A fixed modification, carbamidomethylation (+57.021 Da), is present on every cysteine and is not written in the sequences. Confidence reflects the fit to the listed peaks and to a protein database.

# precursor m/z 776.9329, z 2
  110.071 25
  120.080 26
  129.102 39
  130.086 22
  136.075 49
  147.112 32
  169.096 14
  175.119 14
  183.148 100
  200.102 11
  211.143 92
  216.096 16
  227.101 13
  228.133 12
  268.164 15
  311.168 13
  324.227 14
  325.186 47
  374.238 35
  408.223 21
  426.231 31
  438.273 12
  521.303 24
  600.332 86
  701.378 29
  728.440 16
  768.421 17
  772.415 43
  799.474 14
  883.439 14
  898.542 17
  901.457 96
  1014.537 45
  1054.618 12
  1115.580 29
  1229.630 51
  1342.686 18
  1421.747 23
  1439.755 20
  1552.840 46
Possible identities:
1) LPLNTIEATPEGGLK | 99%
Modified residues: none | Precursor error: +0.3 ppm | Intensity explained: 79% | Backbone bonds with an ion: 11 of 14 | Precursor neutral mass: 1551.851 Da
Peak assignments: 129.102 y1-H2O, 130.086 y1-NH3, 147.112 y1, 183.148 a2, 211.143 b2, 216.096 int(NT), 227.101 int(PE), 228.133 int(LN), 324.227 b3, 325.186 int(PLN), 374.238 y4, 426.231 int(PLNT), 438.273 b4, 521.303 b5-H2O, 600.332 y6, 701.378 y7, 768.421 precursor-NH3++, 772.415 y8, 883.439 y9-H2O, 901.457 y9, 1014.537 y10, 1115.580 y11, 1229.630 y12, 1421.747 y14-H2O, 1439.755 y14, 1552.840 precursor

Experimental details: Protease: trypsin. Acquisition was done on Q Exactive. Peaks come from MaxQuant's processed lists, in which most multiply charged fragments are given as 1+.